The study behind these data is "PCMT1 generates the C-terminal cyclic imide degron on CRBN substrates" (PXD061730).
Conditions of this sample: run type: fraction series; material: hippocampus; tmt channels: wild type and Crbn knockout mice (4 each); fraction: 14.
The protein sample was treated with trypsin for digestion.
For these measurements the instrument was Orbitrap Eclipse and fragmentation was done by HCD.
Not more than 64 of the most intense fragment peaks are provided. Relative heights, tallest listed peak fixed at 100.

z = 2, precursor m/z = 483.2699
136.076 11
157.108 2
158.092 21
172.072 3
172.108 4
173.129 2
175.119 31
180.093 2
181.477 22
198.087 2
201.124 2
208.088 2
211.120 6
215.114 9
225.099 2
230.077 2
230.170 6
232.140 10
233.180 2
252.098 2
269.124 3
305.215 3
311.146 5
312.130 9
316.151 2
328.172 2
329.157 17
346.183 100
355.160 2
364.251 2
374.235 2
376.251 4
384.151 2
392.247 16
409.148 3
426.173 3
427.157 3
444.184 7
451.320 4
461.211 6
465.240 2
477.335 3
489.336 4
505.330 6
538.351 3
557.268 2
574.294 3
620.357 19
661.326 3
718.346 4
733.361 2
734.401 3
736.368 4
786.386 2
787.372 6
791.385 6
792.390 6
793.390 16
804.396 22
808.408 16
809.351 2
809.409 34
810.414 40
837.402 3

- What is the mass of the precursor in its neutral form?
  964.525 Da. Working: subtract the proton mass 1.00728 from the m/z, then multiply by 2.

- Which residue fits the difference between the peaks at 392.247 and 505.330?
  The residue mass of leucine or isoleucine (L/I) is 113.084, which matches the gap of 113.083.

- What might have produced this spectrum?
  (+304.21)-SLDGGGR, 95%

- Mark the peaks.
  175.119 y1 +R
232.140 y2 +G
346.183 y4 +GG
461.211 y5 +D
574.294 y6 +L
392.247 b1 +(+304.21)-S
505.330 b2 +L
620.357 b3 +D
734.401 b5 +GG
157.108 y1-H2O
158.092 y1-NH3
215.114 y2-NH3
328.172 y4-H2O
329.157 y4-NH3
444.184 y5-NH3
557.268 y6-NH3
364.251 a1
477.335 a2
172.072 int. GGG
230.077 int. DGG
305.215 cleaved tag

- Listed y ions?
  y1, y2, y4, y5 and y6.